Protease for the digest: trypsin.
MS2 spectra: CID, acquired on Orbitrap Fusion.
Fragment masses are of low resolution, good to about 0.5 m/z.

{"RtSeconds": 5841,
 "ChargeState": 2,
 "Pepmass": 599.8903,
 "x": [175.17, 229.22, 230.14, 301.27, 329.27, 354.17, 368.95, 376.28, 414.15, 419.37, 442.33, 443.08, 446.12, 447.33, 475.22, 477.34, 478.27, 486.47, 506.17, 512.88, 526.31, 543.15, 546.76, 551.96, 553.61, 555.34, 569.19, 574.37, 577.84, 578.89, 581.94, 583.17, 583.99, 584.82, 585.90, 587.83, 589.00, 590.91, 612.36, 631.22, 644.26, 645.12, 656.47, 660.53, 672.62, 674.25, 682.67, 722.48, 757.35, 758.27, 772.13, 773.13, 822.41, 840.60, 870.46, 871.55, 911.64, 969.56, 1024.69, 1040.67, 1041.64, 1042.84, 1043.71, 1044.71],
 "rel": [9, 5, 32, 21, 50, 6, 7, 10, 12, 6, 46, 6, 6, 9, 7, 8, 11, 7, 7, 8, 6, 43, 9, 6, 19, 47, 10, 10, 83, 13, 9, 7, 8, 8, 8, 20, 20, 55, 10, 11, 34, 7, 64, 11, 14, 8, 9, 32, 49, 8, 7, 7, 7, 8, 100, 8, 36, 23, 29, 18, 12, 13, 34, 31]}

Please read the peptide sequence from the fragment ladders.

The precursor's neutral mass is 1197.766 Da, given m/z 599.8903 and charge 2+.

y series, read from the C-terminus, beginning at water plus a proton (19.018):
y1 175.17: +156.15 = R
y? 446.12: +270.95 = a gap that could be D + R
y? 543.15: +97.03 = P
y? 644.26: +101.11 = T
y? 757.35: +113.09 = L/I
y? 870.46: +113.11 = L/I
Difference between MH+ and the last y ion: 328.31 = V with the terminal +229.16

b ions: N-terminus first, starting mass one proton (1.007):
b1 329.27: +328.26 = V with the terminal +229.16
b2 442.33: +113.06 = L/I
b3 555.34: +113.01 = L/I
b4 656.47: +101.13 = T
b6 840.60: +184.13 = a gap that could be A + L/I, or P + S
b7 911.64: +71.04 = A
b8 1024.69: +113.05 = L/I
MH+ - H2O - last b ion: 156.07 = R

The complement of y 446.12 lies 86.94 from b 840.60: S

Peptide matched to the spectrum: (+229.16)-VLITPSALR, computed mass 1197.765 Da. The mass differences alone cannot distinguish L from I.

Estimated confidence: very strong
Marked peaks:
* 870.46 = y8+
* 656.47 = b4+
* 590.91 = p-H2O++
* 329.27 = b1+
* 757.35 = y7+
* 555.34 = b3+
* 442.33 = b2+
* 543.15 = y5+
* 911.64 = b7+
* 644.26 = y6+
* 1024.69 = b8+
* 301.27 = a1+
* 414.15 = a2+
* 175.17 = y1+
* 840.60 = b6+
* 758.27 = y7+ 13C
* 871.55 = y8+ 13C
* 822.41 = b6-H2O+
* 645.12 = y6+ 13C
* 446.12 = y4+
* 526.31 = y5-NH3+